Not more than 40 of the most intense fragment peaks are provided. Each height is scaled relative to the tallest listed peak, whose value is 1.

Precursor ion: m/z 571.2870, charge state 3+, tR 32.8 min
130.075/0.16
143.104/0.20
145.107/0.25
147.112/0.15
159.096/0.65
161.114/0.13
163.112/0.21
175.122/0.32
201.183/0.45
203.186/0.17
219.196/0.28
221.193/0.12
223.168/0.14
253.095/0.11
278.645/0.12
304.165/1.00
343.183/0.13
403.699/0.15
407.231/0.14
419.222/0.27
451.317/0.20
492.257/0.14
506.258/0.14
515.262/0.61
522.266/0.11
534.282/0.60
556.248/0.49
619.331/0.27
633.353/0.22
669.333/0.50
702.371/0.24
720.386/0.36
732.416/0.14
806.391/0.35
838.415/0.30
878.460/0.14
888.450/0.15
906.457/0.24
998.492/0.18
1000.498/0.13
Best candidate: [iTRAQ8plex]-GGDVSWHIHDER
Confidence: 99%
Monoisotopic mass: 1710.8381 Da | Precursor error: +0.6 ppm | Matched intensity: 45% | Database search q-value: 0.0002 | Measured neutral mass: 1710.839 Da
Peak labels:
175.12 y1
304.17 y2
556.25 y4
669.33 y5
806.39 y6
403.70 y6++
534.28 b3
633.35 b4
720.39 b5
906.46 b6
522.27 b7++
702.37 b5-H2O
888.45 b6-H2O
253.10 int. HD

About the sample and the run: The study's record names Lupinus albus and Lupinus mutabilis. Experimental condition: material: embryonic axes; time: 96 h in vitro culture; medium: Heller medium. The digestion used trypsin. The peptides were measured on Q Exactive.